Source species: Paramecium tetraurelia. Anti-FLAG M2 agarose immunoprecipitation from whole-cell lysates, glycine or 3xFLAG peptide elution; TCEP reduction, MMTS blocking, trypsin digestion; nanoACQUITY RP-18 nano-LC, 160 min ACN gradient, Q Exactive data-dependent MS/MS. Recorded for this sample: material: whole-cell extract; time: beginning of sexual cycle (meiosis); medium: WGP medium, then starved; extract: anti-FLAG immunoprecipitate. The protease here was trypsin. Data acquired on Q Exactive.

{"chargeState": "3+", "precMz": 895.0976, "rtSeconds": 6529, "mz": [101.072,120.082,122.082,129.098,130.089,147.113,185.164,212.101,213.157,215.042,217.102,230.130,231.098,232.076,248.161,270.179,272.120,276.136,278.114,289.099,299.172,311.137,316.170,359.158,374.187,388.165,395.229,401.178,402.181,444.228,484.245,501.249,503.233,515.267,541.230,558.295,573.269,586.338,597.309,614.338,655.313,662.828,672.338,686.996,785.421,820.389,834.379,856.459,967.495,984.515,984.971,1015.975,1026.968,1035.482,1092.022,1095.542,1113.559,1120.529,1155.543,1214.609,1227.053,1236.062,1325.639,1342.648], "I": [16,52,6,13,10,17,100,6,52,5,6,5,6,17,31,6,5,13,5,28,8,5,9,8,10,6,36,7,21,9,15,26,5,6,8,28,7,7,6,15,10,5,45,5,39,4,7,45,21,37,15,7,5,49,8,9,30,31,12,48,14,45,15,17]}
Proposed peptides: unidentified
Measured neutral mass: 2682.271 Da